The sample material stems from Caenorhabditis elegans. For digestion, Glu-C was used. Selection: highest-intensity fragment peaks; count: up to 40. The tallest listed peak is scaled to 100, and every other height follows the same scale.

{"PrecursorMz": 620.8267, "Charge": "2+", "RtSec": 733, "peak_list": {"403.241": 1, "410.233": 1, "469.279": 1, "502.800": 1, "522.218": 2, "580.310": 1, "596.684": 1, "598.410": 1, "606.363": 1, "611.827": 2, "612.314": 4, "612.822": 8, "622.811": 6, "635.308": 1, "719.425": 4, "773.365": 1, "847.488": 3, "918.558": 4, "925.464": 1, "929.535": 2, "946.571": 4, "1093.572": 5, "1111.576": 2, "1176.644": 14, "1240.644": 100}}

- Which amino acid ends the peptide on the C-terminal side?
  E, glutamate.

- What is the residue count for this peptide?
  10 residues.

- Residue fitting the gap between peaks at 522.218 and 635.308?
  That is a gap of 113.090, so it matches leucine or isoleucine (L/I) (residue mass 113.084).

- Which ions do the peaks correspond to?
  y4 = 522.218, y5 = 635.308, b4 = 469.279, b6 = 719.425, b7 = 847.488, b8 = 946.571, b9 = 1093.572, b8-NH3 = 929.535, a8 = 918.558, precursor-H2O²⁺ = 611.827, precursor-NH3²⁺ = 612.314, precursor = 1240.644

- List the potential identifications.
  RQLAHLQVM[Oxidation]E
Confidence: 0.99

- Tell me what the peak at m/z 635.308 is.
  The m/z 635.308 peak is y5, meaning the last 5 residues (LQVME), charge 1+.

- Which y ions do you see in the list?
  y4 and y5.

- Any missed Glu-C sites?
  It has none.

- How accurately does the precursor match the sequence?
  Theoretical m/z 620.8270; mass error -0.4 ppm.